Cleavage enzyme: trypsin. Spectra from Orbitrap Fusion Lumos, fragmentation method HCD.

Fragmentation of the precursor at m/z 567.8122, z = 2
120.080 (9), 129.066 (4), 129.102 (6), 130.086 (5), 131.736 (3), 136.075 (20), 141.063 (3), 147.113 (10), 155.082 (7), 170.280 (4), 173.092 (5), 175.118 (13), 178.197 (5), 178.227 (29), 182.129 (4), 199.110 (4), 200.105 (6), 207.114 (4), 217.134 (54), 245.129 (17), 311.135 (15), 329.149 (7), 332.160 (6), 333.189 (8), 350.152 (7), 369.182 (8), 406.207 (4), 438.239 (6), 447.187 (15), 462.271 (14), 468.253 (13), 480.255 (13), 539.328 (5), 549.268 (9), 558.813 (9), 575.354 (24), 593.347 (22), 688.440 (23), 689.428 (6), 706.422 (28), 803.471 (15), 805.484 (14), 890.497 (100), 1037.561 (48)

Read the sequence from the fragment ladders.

The precursor is at m/z 567.8122, its charge is 2+, and its neutral mass is 1133.610 Da.

y series, reading in from the C-terminus, initial value water plus a proton (19.018):
y1 175.118: +156.100 = R
y ion 462.271: +287.153 = perhaps M + R (order unknown)
y ion 575.354: +113.083 = L/I
y ion 688.440: +113.086 = L/I
y ion 803.471: +115.031 = D
y ion 890.497: +87.026 = S
y ion 1037.561: +147.064 = F
Delta mass, final y ion to intact peptide (MH+): 97.06 = P

We read the b series from the N-terminus, starting from a proton (1.007):
b2 245.129: +244.122 = perhaps F + P, or L/I + M (order unknown)
b3 332.160: +87.031 = S
b4 447.187: +115.027 = D

Sequence with mass gaps: PFSDLL<287.153>R. Mass does not tell L from I, so L stands for either.

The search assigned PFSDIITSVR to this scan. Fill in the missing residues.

The gap of 287.153 is TSV, calculated 287.148.
Total: 1133.608 Da calculated, 1133.610 Da from the precursor.

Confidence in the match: 99%
Ion assignments: 120.080 = Imm-F, 175.118 = y1, 217.134 = a2, 245.129 = b2, 332.160 = b3, 447.187 = b4, 462.271 = y4, 558.813 = parent-H2O^2, 575.354 = y5, 688.440 = y6, 803.471 = y7, 890.497 = y8, 1037.561 = y9